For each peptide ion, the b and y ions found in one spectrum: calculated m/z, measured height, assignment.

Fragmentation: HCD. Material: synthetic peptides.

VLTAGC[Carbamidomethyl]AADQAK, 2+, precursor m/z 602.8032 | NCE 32
147.113 = 28 = y1 | 213.160 = 50 = b2 | 218.150 = 8 = y2 | 314.207 = 13 = b3 | 346.208 = 12 = y3
461.235 = 15 = y4 | 532.273 = 17 = y5 | 602.297 = 50 = b6 | 603.310 = 88 = y6 | 763.340 = 23 = y7
820.362 = 75 = y8 | 891.399 = 46 = y9 | 992.447 = 100 = y10

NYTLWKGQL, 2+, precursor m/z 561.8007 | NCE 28
132.102 = 11 = y1 | 159.095 = 7 = W immonium | 278.114 = 50 = b2 | 379.161 = 14 = b3 | 445.277 = 28 = y4
631.356 = 65 = y5 | 744.440 = 42 = y6 | 845.488 = 100 = y7 | 991.500 = 8 = b8

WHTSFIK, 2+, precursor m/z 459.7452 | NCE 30
147.113 = 79 = y1 | 260.197 = 26 = y2 | 324.146 = 89 = b2 | 366.706 = 94 = y6^2 | 386.692 = 4 = b6^2
407.265 = 7 = y3 | 425.193 = 9 = b3 | 494.297 = 18 = y4 | 512.225 = 2 = b4 | 595.345 = 100 = y5
659.294 = 18 = b5 | 732.404 = 57 = y6 | 772.378 = 9 = b6